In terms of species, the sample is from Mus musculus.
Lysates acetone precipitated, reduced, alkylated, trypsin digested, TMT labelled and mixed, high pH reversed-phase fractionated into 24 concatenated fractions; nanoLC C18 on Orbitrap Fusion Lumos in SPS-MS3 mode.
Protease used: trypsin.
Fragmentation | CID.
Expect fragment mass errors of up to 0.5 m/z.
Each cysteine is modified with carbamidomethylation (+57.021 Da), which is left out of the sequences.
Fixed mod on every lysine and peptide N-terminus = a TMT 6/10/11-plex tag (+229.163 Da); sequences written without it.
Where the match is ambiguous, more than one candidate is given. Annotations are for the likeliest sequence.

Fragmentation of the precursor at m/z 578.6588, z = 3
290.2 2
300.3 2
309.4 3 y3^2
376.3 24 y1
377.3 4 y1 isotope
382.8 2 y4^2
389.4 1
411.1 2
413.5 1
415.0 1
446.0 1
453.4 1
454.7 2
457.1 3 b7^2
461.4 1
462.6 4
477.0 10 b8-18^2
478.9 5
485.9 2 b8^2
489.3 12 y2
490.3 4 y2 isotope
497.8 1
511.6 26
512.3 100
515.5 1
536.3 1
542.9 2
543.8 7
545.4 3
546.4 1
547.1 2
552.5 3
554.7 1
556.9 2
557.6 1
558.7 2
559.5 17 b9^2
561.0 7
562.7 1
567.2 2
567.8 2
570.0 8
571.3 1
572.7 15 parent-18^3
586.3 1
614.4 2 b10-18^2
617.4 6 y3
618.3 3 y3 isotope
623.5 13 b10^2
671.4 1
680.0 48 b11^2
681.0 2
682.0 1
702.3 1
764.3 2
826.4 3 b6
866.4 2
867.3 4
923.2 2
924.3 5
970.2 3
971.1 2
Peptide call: GQEGPQSGFQLK
Match confidence: near certain, 99%
Lower-ranked matches: none found
Backbone bonds with an ion: 6 of 11; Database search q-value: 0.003; Residues the ladder does not order: G1-Q6